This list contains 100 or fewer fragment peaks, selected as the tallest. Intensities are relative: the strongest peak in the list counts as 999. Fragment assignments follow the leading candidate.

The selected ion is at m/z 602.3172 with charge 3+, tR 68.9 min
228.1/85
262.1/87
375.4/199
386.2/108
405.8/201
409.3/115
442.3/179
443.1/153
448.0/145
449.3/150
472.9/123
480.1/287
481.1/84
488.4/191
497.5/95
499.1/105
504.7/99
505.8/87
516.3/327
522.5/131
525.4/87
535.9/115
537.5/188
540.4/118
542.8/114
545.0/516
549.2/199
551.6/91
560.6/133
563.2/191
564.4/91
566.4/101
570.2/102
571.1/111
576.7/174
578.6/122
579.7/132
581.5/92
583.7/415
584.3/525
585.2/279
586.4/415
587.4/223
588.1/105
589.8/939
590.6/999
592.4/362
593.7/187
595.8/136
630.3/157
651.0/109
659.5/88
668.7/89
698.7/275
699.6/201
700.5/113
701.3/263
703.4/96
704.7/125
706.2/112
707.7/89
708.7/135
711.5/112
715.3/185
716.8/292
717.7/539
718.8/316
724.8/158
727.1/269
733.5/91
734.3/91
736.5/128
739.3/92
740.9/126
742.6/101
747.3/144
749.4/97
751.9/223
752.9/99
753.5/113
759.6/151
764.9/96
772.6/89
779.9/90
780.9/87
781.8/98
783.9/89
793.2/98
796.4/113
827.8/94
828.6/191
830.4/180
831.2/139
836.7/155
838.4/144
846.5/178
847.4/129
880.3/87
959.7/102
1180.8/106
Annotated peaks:
  375.4 y3 +LDK
  589.8 y5 +TL
  717.7 y7 +GA
  959.7 b8
  659.5 b12²⁺
  772.6 b14²⁺ +LL
  488.4 y4 or y9²⁺
  545.0 y10²⁺ or b9²⁺
Shortlist:
1. KLQEMSLEEGATLLDK - 99%
PTMs: none | Elemental formula: C77H133N19O28S | Monoisotopic mass: 1803.9288 Da | Share of listed intensity explained: 15% | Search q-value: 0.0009 | Protein match: Vitellogenin-2 (Yp2, P02844) | Species: Drosophila melanogaster | Residues whose order the peaks leave open: K1-E8, G10-A11, D15-K16

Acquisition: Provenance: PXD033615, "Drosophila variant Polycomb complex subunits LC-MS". Taxonomy: Drosophila melanogaster. The sample: material: embryo nuclear extract; time: 12 to 24 h embryos; treatment: bait Ez and jing (split-tag); genotype: split-tag transgenic line; method: split-tag affinity purification. Enzyme used for proteolysis: trypsin. Fragmentation technique: CID. Fragments were measured at unit resolution, so match them within 0.5 m/z.